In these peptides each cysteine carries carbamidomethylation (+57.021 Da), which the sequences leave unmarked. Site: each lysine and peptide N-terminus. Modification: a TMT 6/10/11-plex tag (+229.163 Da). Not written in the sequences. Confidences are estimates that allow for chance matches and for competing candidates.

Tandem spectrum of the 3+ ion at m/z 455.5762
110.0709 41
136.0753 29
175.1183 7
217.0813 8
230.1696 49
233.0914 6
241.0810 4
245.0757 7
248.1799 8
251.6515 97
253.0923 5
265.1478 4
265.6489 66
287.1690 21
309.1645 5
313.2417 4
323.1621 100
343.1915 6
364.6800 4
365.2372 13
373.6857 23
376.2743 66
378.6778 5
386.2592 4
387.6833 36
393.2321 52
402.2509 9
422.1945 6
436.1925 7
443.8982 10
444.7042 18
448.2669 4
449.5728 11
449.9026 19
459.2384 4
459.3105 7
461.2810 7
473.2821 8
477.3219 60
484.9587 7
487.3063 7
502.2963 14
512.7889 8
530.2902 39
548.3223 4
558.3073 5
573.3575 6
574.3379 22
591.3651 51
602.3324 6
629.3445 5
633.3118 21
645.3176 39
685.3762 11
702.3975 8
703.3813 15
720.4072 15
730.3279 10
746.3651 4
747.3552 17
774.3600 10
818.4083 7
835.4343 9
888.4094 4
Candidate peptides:
1. YHDENTK | 99%
Formula: C54[13C]8H95N13[15N]2O19 | Calculated monoisotopic mass: 1363.7138 Da | Cleavages seen: 6 of 6 | Residues the ladder does not order: none
Marked peaks:
110.0709 41 imm(H)
136.0753 29 imm(Y)
175.1183 7 n/a
217.0813 8 internal DE-CO
230.1696 49 cleaved tag
233.0914 6 n/a
241.0810 4 n/a
245.0757 7 internal DE
248.1799 8 n/a
251.6515 97 n/a
253.0923 5 internal HD
265.1478 4 n/a
265.6489 66 b2²⁺
287.1690 21 n/a
309.1645 5 n/a
313.2417 4 n/a
323.1621 100 b3²⁺
343.1915 6 n/a
364.6800 4 n/a
365.2372 13 a1
373.6857 23 n/a
376.2743 66 y1
378.6778 5 b4-H2O²⁺
386.2592 4 n/a
387.6833 36 b4²⁺
393.2321 52 b1
402.2509 9 n/a
422.1945 6 n/a
436.1925 7 b5-NH3²⁺
443.8982 10 n/a
444.7042 18 b5²⁺
448.2669 4 n/a
449.5728 11 precursor-H2O³⁺
449.9026 19 precursor-NH3³⁺
459.2384 4 n/a
459.3105 7 y2-H2O
461.2810 7 n/a
473.2821 8 n/a
477.3219 60 y2
484.9587 7 n/a
487.3063 7 n/a
502.2963 14 a2
512.7889 8 n/a
530.2902 39 b2
548.3223 4 n/a
558.3073 5 n/a
573.3575 6 y3-H2O
574.3379 22 y3-NH3
591.3651 51 y3
602.3324 6 n/a
629.3445 5 n/a
633.3118 21 n/a
645.3176 39 b3
685.3762 11 n/a
702.3975 8 y4-H2O
703.3813 15 y4-NH3
720.4072 15 y4
730.3279 10 n/a
746.3651 4 a4
747.3552 17 n/a
774.3600 10 b4
818.4083 7 y5-NH3
835.4343 9 y5
888.4094 4 b5

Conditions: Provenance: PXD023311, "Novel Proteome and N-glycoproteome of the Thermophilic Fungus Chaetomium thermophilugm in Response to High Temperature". Sample: Thermochaetoides thermophila. Digest: trypsin. Peptides were fragmented with HCD and the spectra were recorded on Q Exactive Plus.